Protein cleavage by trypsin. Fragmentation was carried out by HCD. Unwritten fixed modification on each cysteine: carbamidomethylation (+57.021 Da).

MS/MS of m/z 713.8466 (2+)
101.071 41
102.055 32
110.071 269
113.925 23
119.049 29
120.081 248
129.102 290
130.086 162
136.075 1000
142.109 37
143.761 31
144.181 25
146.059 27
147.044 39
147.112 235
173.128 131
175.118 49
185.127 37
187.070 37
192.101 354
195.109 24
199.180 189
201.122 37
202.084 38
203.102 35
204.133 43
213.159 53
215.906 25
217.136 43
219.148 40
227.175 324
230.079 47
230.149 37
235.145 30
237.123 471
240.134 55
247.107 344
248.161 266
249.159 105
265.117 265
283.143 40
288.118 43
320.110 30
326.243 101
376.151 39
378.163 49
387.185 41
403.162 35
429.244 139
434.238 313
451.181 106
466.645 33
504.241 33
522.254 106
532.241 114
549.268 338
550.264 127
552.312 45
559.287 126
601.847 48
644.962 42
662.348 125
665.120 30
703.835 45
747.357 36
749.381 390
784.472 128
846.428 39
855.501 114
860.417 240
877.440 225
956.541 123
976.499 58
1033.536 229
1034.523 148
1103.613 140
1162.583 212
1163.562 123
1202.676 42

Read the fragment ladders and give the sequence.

Precursor (2+) at m/z 713.8466: neutral mass 1425.679 Da.

Stepping through the y ions from the C-terminus, beginning from water plus a proton (19.018):
y1 147.112: +128.094 = K
y2 248.161: +101.049 = T
y3 434.238: +186.077 = W
y4 549.268: +115.030 = tentatively D
y5 662.348: +113.080 = L/I
y6 749.381: +87.033 = S
y7 877.440: +128.059 = Q
y8 976.499: +99.059 = V
y9 1033.536: +57.037 = G
y10 1162.583: +129.047 = E
Between the last y ion and the whole peptide (MH+): 264.10 = a gap that may be T + Y (this step gives no order)

b series, read from the N-terminus, starting from a proton (1.007):
b2 265.117: +264.110 = a gap that may be T + Y (this step gives no order)
b? 451.181: +186.064 = a gap that may be W, or A + D, or E + G (this step gives no order)

Partial sequence: <264.110>EGVQSL<115.030>WTK. L is written for L/I.

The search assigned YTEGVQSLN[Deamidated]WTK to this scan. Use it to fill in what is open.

264.110: YT, 264.111 by calculation
115.030: N[Deamidated], 115.027 by calculation
Total: 1425.678 Da calculated, 1425.679 Da from the precursor.

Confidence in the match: 0.99
Labelled peaks: 101.071 is immonium Q; 102.055 is immonium E; 129.102 is y1-H2O+; 130.086 is y1-NH3+; 136.075 is immonium Y; 147.112 is y1+; 173.128 is internal SL-CO; 187.070 is internal EG; 201.122 is internal SL; 230.149 is y2-H2O+; 237.123 is a2+; 247.107 is b2-H2O+; 248.161 is y2+; 265.117 is b2+; 288.118 is internal TEG; 376.151 is b3-H2O+; 387.185 is internal TEGV; 403.162 is internal N[Deamidated]WT; 434.238 is y3+; 451.181 is b4+; 532.241 is b5-H2O+; 549.268 is y4+; 662.348 is y5+; 749.381 is y6+; 860.417 is b8-H2O+; 877.440 is y7+; 976.499 is y8+; 1033.536 is y9+; 1162.583 is y10+